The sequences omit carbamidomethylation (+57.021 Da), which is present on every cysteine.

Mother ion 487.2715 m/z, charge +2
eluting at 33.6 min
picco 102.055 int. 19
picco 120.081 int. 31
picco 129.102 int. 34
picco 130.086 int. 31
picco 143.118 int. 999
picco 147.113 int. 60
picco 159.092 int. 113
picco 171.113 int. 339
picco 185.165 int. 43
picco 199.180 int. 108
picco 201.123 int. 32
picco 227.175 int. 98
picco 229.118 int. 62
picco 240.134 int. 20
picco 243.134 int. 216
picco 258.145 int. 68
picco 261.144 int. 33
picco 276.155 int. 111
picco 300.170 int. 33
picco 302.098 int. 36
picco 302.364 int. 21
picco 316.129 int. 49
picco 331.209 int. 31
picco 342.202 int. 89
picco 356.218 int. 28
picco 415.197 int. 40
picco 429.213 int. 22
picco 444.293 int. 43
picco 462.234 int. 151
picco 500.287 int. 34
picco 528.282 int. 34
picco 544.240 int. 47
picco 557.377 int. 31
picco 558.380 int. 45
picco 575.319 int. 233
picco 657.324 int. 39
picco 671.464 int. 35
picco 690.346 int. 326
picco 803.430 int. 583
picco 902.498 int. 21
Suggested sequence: AVIDLWEK
Certainty: 0.99
Modifications: none
Formula: C46H72N10O13
Backbone bonds with an ion: 7 of 7
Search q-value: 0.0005
Termini: one end was not made by the enzyme
Residues whose order the peaks leave open: none
Labelled peaks:
ion	m/z
a2	143.118
y6	803.430
b2	171.113
y5	690.346
y4	575.319
y3	462.234
imm. W	159.092
y2	276.155
int(IDL)	342.202
y2-H2O	258.145
int(ID)	229.118
y1	147.113
int(WE)	316.129
int(DLWE)	544.240
int(DLW)	415.197
int(IDLW)	528.282
y1-H2O	129.102
int(LW)	300.170
int(ID-CO)	201.123
y1-NH3	130.086
int(LWE)	429.213
y7	902.498
imm. E	102.055

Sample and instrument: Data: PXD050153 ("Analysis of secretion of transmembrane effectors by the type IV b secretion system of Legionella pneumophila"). The material is from Legionella pneumophila. The digest was prepared with trypsin. Setup: Q Exactive, HCD.